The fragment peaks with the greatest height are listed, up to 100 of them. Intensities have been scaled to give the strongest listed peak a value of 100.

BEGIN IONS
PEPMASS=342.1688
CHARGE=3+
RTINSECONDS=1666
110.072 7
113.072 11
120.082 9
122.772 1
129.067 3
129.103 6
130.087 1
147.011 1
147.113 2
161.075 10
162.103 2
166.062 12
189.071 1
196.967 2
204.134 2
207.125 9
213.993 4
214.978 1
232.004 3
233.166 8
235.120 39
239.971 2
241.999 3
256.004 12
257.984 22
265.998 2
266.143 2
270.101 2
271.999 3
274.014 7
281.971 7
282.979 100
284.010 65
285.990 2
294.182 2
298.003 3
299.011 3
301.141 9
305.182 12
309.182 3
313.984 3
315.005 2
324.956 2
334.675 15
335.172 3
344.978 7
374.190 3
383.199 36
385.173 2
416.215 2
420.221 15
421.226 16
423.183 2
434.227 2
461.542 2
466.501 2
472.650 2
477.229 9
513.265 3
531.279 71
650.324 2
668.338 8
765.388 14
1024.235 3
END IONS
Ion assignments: 147.113: y1; 204.134: y2; 305.182: y3; 434.227: y4; 531.279: y5; 266.143: y5²⁺; 668.338: y6; 334.675: y6²⁺; 765.388: y7; 383.199: y7²⁺; 477.229: y9²⁺; 129.067: b2; 129.103: y1-H2O; 130.087: y1-NH3; 416.215: y4-H2O; 513.265: y5-H2O; 650.324: y6-H2O; 374.190: y7-H2O²⁺; 385.173: PETG internal; 423.183: GMPH internal; 110.072: imm. H
Rank 1: AGMPHPETGK
Confidence: 99%
Modifications: none; Formula: C43H69N13O14S; Precursor mass error: +3.7 ppm; From protein: Bifunctional 3'-phosphoadenosine 5'-phosphosulfate synthase 1 (PAPSS1, O43252); Species: Homo sapiens; Order not fixed by the main ion series: none

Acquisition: Sample species: Homo sapiens. Fragmentation mode: HCD.